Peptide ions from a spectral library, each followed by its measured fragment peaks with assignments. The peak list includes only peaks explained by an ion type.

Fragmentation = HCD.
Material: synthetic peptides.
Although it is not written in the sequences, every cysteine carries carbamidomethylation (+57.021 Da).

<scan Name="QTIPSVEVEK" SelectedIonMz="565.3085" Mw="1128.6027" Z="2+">
<Mz>129.103 130.087 147.113 157.097 167.082 185.092 202.119 212.103 213.087 229.119 230.114 258.145 266.150 276.156 284.161 316.151 325.187 375.224 385.209 394.214 413.203 486.256 504.267 512.272 556.304 603.335 641.315 690.368 737.384 787.420 900.505</Mz>
<intensity>14 11 22 11 10 40 17 79 11 14 33 21 19 20 17 12 33 28 11 47 74 9 22 31 11 18 13 36 17 100 12</intensity>
<annotation>"y1-H2O" "y1-NH3" "y1" "internal PS-CO" "internal PS-H2O" "internal PS" "a2" "b2-H2O" "b2-NH3" "internal VE" "b2" "y2-H2O" "internal PSV-H2O" "y2" "internal PSV" "internal SVE" "b3-H2O" "y3" "y7-H2O++" "y7++" "internal PSVE" "y4-H2O" "y4" "internal PSVEV" "precursor-H2O++" "y5" "internal PSVEVE" "y6" "b7-H2O" "y7" "y8"</annotation>
</scan>
P(correct): 99%

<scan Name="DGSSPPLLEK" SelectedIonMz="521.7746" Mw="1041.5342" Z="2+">
<Mz>145.061 147.077 147.113 157.061 173.056 175.072 185.092 232.093 242.077 258.145 260.088 276.156 329.109 347.120 348.719 383.229 389.240 392.235 426.746 455.257 512.770 550.325 599.377 678.419 696.429 783.463 870.494</Mz>
<intensity>6 2 5 5 19 4 2 9 20 2 19 6 30 5 35 8 5 10 15 2 16 2 18 3 100 31 7</intensity>
<annotation>"a2" "internal SS-CO" "y1" "internal SS-H2O" "b2" "internal SS" "internal SP" "a3" "b3-H2O" "y2-H2O" "b3" "y2" "b4-H2O" "b4" "y6++" "y7-H2O++" "y3" "y7++" "y8-H2O++" "y9-H2O++" "precursor-H2O++" "internal PPLLE" "y5" "y6-H2O" "y6" "y7" "y8"</annotation>
</scan>
P(correct): 99%